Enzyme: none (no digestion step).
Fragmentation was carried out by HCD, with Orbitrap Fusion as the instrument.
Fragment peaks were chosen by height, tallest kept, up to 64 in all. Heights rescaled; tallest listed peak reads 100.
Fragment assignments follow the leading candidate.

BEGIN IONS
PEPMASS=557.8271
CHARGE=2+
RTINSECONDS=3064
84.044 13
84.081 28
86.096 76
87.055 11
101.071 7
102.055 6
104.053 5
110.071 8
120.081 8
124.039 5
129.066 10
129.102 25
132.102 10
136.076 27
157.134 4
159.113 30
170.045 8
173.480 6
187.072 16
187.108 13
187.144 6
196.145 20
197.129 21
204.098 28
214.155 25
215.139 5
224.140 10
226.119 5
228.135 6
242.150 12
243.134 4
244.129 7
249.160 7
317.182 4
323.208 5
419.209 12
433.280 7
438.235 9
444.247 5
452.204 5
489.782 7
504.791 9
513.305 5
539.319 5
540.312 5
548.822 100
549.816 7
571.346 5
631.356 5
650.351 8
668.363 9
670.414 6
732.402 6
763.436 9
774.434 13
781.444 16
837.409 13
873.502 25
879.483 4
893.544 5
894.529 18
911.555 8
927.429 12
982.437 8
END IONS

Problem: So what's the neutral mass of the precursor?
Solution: In daltons, 1113.640, from (m/z − 1.00728) × 2.

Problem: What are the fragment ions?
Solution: y2 +NA 204.098; y3 +I 317.182; y7 774.434; y8 +V 873.502; b2 +QI 242.150; b8 911.555; b9^2 +N 513.305; y2-NH3 187.072; b2-H2O 224.140; b3-H2O 323.208; b4-H2O 438.235; b6-NH3 668.363; b7-NH3 781.444; b8-H2O 893.544; b8-NH3 894.529; b9-NH3^2 504.791; a1 101.071; a2 214.155; precursor-H2O^2 548.822; int TI-CO 187.144; int TI-H2O 197.129; int TI 215.139; int IN 228.135; int DK 244.129; int VDKT 444.247; immonium Q-NH3 84.044; immonium K-NH3 84.081; immonium L/I 86.096; immonium N 87.055

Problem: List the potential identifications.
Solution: QIVDKTIINA - 0.99